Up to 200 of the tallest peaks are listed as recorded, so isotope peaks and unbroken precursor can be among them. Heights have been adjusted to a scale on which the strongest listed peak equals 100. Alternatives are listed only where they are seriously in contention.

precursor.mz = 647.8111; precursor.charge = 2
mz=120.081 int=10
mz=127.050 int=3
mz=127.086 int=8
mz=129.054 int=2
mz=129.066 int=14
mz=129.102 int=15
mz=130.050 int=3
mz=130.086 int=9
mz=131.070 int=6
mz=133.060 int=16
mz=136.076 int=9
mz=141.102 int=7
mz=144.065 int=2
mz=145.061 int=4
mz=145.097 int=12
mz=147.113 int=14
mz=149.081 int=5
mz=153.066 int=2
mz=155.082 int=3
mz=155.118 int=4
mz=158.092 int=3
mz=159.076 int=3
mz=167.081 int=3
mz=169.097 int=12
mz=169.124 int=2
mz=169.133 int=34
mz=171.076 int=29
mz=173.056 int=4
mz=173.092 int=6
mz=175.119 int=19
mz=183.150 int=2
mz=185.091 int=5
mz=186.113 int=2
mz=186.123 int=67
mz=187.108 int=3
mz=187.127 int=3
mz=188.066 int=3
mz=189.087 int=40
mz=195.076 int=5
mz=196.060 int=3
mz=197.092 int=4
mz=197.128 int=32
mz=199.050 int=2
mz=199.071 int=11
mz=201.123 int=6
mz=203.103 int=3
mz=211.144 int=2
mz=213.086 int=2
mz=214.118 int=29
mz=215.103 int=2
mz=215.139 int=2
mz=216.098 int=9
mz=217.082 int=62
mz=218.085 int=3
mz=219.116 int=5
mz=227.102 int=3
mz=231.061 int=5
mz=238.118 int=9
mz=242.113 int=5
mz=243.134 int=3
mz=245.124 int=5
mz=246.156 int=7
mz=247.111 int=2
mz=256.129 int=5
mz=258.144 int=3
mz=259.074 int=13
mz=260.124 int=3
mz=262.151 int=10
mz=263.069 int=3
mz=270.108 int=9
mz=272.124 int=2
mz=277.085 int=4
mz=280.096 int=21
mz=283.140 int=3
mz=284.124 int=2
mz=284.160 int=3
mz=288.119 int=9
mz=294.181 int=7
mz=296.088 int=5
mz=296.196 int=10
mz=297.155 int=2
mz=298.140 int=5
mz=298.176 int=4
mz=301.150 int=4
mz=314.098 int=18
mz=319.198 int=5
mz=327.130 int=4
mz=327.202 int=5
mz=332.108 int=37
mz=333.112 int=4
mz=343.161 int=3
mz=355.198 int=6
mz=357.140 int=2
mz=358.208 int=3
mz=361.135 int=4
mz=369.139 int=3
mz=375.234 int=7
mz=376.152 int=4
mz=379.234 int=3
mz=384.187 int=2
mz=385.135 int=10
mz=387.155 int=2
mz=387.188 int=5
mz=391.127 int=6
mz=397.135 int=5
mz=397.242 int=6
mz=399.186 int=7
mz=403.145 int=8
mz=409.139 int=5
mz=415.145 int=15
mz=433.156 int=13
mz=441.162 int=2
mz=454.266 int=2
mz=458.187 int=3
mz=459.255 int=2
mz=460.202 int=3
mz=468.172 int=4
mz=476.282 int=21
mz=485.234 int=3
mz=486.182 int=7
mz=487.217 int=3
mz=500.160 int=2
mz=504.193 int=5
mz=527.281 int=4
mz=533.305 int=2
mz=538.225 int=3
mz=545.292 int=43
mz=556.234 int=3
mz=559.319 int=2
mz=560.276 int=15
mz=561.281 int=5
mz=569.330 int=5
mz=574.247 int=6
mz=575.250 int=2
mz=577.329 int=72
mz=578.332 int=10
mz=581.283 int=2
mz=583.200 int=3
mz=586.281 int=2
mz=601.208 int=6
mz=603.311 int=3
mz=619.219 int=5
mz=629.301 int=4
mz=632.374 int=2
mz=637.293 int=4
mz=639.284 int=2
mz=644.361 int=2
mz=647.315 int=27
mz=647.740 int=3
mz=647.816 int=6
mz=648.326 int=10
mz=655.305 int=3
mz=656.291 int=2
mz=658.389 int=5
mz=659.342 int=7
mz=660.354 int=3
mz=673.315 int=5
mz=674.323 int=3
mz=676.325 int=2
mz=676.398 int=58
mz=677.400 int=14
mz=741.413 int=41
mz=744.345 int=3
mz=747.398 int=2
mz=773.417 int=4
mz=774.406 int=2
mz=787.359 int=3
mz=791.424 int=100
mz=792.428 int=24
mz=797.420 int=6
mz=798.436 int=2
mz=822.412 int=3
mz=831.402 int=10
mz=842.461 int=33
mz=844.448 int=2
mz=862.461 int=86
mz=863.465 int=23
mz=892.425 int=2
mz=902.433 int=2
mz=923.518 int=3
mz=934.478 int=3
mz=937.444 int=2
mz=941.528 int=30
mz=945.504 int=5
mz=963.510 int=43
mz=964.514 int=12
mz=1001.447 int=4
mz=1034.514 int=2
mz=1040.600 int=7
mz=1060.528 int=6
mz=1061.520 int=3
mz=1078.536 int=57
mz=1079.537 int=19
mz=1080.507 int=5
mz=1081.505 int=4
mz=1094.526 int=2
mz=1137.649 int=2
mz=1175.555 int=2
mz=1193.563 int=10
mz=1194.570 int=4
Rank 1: TDDTADVTTLSR - firm
Calculated monoisotopic mass: 1293.6048 Da; Mass error: +2.2 ppm; Explained intensity: 50%; Bond coverage: 11 of 11; Taxon: Marchantia polymorpha; Order taken from the database: none
Fragment assignments: 791.42 y7, 862.46 y8, 577.33 y5, 217.08 b2, 676.40 y6, 1078.54 y10, 963.51 y9, 189.09 a2, 332.11 b3, 197.13 internal TL-H2O, 792.43 y7 13C, 863.47 y8 13C, 476.28 y4, 175.12 y1, 1079.54 y10 13C, 314.10 b3-H2O, 415.15 b4-H2O, 677.40 y6 13C, 433.16 b4, 964.51 y9 13C, 145.10 internal TA-CO, 199.07 b2-H2O, 578.33 y5 13C, 1193.56 y11, 262.15 y2, 288.12 internal DTA, 270.11 internal DTA-H2O, 403.15 internal DDTA, 486.18 b5-H2O, 375.23 y3, 1060.53 y10-H2O, 201.12 internal VT, 173.09 internal TA, 601.21 b6-H2O, 945.50 y9-H2O, 185.09 internal TT-H2O, 231.06 internal DD, 245.12 y2-NH3, 619.22 b6, 504.19 b5, 658.39 y6-H2O, 387.19 internal TADV, 1194.57 y11 13C, 333.11 b3 13C, 773.42 y7-H2O, 158.09 y1-NH3, 187.11 internal DV-CO, 218.09 b2 13C, 358.21 y3-NH3, 155.08 internal TA-H2O, 203.10 internal TT, 215.10 internal DV, 215.14 internal TL, 844.45 y8-H2O, 459.26 y4-NH3, 559.32 y5-H2O, 1175.56 y11-H2O
Probable second peptide in the scan: ASPVVTPVPEATK, 2+, precursor 648.36. Ions: 147.11 y1, 159.08 b2, 256.13 b3, 319.20 y3, 355.20 b4, 454.27 b5, 545.29 y5, 644.36 y6, 741.41 y7, 842.46 y8, 941.53 y9, 1040.60 y10, 1137.65 y11

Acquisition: Species of origin: Marchantia polymorpha. The digest was prepared with trypsin. Tandem mass spectra were obtained on Orbitrap Exploris 480 by means of HCD fragmentation.